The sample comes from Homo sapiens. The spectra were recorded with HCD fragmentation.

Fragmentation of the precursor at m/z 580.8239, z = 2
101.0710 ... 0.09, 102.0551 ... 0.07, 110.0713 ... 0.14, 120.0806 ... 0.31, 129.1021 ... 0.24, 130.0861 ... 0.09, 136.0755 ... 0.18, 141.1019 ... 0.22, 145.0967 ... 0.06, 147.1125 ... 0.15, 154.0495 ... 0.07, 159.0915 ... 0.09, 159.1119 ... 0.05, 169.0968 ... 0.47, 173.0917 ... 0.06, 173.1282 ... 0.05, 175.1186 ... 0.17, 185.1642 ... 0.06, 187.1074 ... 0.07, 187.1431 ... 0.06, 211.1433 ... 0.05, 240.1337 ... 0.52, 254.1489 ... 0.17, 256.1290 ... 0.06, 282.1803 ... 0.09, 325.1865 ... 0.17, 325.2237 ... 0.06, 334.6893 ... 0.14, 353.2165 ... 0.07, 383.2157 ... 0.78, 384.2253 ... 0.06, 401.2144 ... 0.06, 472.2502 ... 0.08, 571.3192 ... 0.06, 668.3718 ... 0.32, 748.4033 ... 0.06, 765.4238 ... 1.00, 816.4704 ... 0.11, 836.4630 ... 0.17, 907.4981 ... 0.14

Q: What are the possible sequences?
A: [Carbamyl]-LPAAPPVAPER
Estimated confidence: 99%

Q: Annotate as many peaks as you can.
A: 102.0551 is imm(E), 129.1021 is a1, 141.1019 is int. PA-CO, 169.0968 is int. PA, 175.1186 is y1, 240.1337 is int. PAA, 254.1489 is b2, 325.1865 is b3, 334.6893 is y6(2+), 383.2157 is y7(2+), 401.2144 is y3, 472.2502 is y4, 571.3192 is y5, 668.3718 is y6, 748.4033 is y7-NH3, 765.4238 is y7, 836.4630 is y8, 907.4981 is y9

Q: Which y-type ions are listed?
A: y1, y3, y4, y5, y6, y7, y8 and y9.